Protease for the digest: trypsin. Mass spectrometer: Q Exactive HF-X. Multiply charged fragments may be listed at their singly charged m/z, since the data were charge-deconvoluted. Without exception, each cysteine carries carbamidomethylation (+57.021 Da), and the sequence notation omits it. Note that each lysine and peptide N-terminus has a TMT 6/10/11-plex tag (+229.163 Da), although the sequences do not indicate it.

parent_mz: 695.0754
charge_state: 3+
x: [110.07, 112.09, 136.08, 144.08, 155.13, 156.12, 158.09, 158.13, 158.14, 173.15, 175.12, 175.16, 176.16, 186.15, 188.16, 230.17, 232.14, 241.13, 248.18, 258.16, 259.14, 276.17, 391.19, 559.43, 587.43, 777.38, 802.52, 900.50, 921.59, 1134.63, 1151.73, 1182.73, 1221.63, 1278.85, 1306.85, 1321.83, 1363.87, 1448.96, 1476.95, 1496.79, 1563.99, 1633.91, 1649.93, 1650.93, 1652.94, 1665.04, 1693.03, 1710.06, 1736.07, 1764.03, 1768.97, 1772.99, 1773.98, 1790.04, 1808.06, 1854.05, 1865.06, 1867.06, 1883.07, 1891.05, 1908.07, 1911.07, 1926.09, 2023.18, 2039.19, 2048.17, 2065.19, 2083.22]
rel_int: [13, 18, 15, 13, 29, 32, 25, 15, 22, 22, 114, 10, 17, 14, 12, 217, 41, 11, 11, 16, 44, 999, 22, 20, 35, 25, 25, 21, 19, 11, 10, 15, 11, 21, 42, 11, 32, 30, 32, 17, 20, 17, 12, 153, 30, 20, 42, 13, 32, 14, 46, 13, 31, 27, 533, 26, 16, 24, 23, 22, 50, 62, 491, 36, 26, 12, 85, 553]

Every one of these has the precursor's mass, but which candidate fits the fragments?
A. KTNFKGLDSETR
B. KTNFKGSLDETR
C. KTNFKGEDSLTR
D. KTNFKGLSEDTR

D, which is KTNFKGLSEDTR.

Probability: 99%
Ions assigned:
112.09 → imm. R-NH3
158.09 → y1-NH3
175.12 → y1
230.17 → tag ion
258.16 → y2-H2O
259.14 → y2-NH3
276.17 → y2
391.19 → y3
559.43 → a1
587.43 → b1
777.38 → y7
802.52 → b3
1134.63 → y8
1278.85 → a5
1306.85 → b5
1363.87 → b6
1448.96 → a7
1476.95 → b7
1496.79 → y11
1563.99 → b8
1665.04 → a9
1693.03 → b9
1790.04 → b10-H2O
1808.06 → b10
2083.22 → parent